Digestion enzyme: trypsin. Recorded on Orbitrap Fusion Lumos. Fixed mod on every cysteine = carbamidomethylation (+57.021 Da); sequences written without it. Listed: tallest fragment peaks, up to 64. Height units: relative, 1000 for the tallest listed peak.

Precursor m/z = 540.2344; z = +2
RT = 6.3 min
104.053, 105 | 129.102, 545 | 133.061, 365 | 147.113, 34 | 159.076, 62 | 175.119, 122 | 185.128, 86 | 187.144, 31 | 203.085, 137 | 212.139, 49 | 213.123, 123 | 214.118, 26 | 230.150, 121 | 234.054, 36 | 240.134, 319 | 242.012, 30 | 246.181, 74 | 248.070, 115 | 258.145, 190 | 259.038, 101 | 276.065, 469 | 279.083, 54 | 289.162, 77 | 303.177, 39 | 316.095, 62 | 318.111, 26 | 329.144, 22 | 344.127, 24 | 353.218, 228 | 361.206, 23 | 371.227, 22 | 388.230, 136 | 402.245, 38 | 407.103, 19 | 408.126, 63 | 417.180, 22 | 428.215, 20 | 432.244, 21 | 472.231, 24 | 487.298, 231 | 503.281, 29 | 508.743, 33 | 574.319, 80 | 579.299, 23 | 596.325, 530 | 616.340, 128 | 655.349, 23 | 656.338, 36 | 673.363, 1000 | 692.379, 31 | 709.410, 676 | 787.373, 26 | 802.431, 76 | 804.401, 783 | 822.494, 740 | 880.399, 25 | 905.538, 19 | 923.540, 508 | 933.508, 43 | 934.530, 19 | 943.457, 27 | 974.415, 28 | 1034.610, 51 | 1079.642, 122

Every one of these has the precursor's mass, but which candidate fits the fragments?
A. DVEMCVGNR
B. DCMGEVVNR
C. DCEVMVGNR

B, DCMGEVVNR.

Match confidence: 0.99
Marked peaks: imm. M (104.053), y1 (175.119), a2 (248.070), b2 (276.065), y2 (289.162), int. MGE (318.111), y3 (388.230), b3 (407.103), int. MGEV (417.180), y4 (487.298), y5 (616.340), y6-H2O (655.349), y6-NH3 (656.338), y6 (673.363), y7-NH3 (787.373), y7 (804.401)